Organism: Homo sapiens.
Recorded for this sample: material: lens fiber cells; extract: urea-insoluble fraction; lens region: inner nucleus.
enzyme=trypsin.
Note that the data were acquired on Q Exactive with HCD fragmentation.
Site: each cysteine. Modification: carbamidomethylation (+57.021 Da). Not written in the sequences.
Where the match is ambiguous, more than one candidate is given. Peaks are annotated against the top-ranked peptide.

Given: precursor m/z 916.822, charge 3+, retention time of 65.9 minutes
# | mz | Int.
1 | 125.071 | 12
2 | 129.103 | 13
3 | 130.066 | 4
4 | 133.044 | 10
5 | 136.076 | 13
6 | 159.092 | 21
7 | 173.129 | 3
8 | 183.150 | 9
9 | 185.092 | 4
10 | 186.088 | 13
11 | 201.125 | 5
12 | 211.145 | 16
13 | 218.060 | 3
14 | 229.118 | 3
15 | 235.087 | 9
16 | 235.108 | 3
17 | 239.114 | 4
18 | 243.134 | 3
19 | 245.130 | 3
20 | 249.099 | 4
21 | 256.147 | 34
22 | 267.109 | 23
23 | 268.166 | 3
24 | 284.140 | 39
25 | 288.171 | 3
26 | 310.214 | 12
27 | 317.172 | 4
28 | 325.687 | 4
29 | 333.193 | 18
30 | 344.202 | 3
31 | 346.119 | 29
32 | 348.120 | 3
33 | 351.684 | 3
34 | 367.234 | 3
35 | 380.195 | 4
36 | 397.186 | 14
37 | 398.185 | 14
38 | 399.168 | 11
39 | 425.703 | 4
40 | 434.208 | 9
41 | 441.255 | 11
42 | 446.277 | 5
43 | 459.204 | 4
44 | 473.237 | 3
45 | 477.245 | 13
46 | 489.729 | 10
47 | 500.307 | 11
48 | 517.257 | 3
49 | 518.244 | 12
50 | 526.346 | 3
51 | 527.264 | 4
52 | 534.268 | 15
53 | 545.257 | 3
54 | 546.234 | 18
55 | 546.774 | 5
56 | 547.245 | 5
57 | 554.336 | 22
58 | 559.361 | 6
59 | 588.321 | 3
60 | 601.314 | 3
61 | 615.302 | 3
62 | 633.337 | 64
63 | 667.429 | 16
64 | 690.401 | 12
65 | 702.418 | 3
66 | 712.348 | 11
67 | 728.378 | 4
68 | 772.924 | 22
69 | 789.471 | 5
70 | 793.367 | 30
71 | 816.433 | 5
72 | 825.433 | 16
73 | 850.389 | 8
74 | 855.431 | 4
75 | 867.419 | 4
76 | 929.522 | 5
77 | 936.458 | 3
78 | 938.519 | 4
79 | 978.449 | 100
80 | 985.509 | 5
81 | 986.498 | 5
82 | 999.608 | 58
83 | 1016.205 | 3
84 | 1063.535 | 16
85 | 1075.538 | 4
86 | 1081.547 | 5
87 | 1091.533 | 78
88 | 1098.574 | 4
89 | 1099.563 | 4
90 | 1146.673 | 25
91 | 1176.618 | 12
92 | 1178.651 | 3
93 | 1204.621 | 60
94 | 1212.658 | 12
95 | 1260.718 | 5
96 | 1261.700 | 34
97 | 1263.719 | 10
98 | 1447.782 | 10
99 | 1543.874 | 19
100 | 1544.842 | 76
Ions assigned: 333.193 y2 +WK, 446.277 y3 +I, 559.361 y4 +L, 690.401 y5 +M, 789.471 y6 +V, 999.608 y8 +PL, 500.307 y8^2, 1146.673 y9 +F, 1261.700 y10 +N(deam), 1447.782 y11 +W, 1544.842 y12 +P, 772.924 y12^2, 267.109 b2 +HE, 477.245 b4 +PI, 534.268 b5 +G, 633.337 b6 +V, 317.172 b6^2, 793.367 b7 +C, 397.186 b7^2, 850.389 b8 +G, 425.703 b8^2, 978.449 b9 +Q, 489.729 b9^2, 1091.533 b10 +I, 1204.621 b11 +I, 129.103 y1-H2O, 249.099 b2-H2O, 239.114 a2, 1063.535 a10, 1176.618 a11, 183.150 int PI-CO, 186.088 int GQ, 211.145 int PI, 218.060 int CG, 245.130 int FP, 256.147 int PW-CO, 268.166 int PIG, 284.140 int PW, 310.214 int PLV, 344.202 int LVM, 346.119 int CGQ, 367.234 int PIGV, 399.168 int PWN(deam), 441.255 int PLVM, 459.204 int CGQI, 473.237 int N(deam)FPL, 527.264 int PIGVC, 546.234 int PWN(deam)F, 554.336 int PLVML, 133.044 imm(C(cam)), 159.092 imm(W)
Best hit: HEPIGVCGQIIPWN(deam)FPLVMLIWK
Estimated confidence: very strong
Calculated mass: 2747.4332 Da
Cleavages seen: 18 of 22
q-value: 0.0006
From protein: Aldehyde dehydrogenase 1A1 (ALDH1A1, P00352)
Residues: 157-179
Protein's organism: Homo sapiens